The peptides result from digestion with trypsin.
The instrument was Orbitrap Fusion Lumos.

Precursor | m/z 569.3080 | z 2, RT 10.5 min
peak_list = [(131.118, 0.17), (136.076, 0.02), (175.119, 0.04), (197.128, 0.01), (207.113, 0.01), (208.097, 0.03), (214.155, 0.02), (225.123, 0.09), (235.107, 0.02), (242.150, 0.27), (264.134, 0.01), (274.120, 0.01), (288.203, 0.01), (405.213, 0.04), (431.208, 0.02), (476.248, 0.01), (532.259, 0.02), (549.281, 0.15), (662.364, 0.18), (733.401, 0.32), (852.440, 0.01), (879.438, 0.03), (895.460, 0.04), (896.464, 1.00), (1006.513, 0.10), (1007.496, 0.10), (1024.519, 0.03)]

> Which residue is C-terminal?
That is arginine (R).

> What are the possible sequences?
  LQYALTC(cam)LR | 99%

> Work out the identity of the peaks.
immonium Y (136.076); y1 (175.119); internal YA-CO (207.113); a2 (214.155); b2-NH3 (225.123); internal YA (235.107); b2 (242.150); internal C(cam)L (274.120); y2 (288.203); b3 (405.213); y3-NH3 (431.208); b4 (476.248); y4-NH3 (532.259); y4 (549.281); y5 (662.364); y6 (733.401); y7-NH3 (879.438); y7 (896.464); y8-H2O (1006.513); y8-NH3 (1007.496); y8 (1024.519)

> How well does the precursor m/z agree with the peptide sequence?
The theoretical m/z is 569.3079, which gives an error of +0.2 ppm.

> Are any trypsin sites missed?
None.